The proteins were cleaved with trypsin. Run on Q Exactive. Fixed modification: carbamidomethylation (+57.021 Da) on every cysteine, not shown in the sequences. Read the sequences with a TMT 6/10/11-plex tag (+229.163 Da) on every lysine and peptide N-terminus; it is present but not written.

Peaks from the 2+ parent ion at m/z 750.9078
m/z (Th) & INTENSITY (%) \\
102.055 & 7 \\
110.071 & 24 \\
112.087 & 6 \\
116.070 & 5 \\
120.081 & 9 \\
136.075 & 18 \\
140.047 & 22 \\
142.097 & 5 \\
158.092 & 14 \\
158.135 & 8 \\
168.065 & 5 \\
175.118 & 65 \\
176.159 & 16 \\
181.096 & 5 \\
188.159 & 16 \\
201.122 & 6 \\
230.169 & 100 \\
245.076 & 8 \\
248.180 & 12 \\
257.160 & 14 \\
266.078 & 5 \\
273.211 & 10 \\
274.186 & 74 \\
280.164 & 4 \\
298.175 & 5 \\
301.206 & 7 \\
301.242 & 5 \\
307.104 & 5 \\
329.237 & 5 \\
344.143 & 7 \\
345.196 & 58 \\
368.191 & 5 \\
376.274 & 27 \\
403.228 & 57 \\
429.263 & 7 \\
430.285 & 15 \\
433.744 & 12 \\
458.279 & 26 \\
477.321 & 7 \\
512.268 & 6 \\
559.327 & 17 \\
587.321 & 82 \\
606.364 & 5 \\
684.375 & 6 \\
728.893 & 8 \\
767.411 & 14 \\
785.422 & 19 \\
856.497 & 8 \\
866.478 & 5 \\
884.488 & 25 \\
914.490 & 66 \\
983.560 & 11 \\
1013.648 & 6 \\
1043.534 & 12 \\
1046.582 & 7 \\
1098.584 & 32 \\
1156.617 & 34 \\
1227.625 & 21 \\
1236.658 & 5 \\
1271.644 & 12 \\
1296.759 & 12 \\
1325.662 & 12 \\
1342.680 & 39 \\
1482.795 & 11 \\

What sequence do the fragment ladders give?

With a charge of 2+, the precursor at m/z 750.9078 amounts to 1499.801 Da as a neutral molecule.

Stepping through the y ions from the C-terminus, beginning from water plus a proton (19.018):
y1 175.118: +156.100 = R
y2 274.186: +99.068 = V
y3 403.228: +129.042 = E
y 914.490: +511.262 = a gap of unknown composition
y 1043.534: +129.044 = E
y 1156.617: +113.083 = L/I
Between the last y ion and the whole peptide (MH+): 344.19 = D with the terminal +229.16

b series (read from the N-terminus; start 1.007, a proton):
b1 345.196: +344.189 = D with the terminal +229.16
b2 458.279: +113.083 = L/I
b3 587.321: +129.042 = E
b4 684.375: +97.054 = P
b5 785.422: +101.047 = T
b6 884.488: +99.066 = V
b7 983.560: +99.072 = V
b8 1098.584: +115.024 = D
b9 1227.625: +129.041 = E
From: last b ion; to: whole peptide (MH+ - H2O); difference: 255.17 = a gap (could be R + V, in either order)

The matched sequence, DLEPTVVDEVR, has a theoretical mass of 1499.803 Da. Telling L from I takes more than these masses.

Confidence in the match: 0.99
Matched peaks: 230.169 = tag ion; 587.321 = b3; 274.186 = y2; 914.490 = y8; 175.118 = y1; 345.196 = b1; 403.228 = y3; 1156.617 = y10; 1098.584 = b8; 458.279 = b2; 884.488 = b6; 1227.625 = b9; 785.422 = b5; 559.327 = a3; 430.285 = a2; 158.092 = y1-17; 767.411 = b5-18; 257.160 = y2-17; 1043.534 = y9; 983.560 = b7; 245.076 = DE internal; 856.497 = a6; 102.055 = imm. E; 344.143 = VDE internal; 201.122 = TV internal; 112.087 = imm. R-17; 512.268 = PTVVD internal; 684.375 = b4; 298.175 = PTV internal; 866.478 = b6-18; 280.164 = PTV-18 internal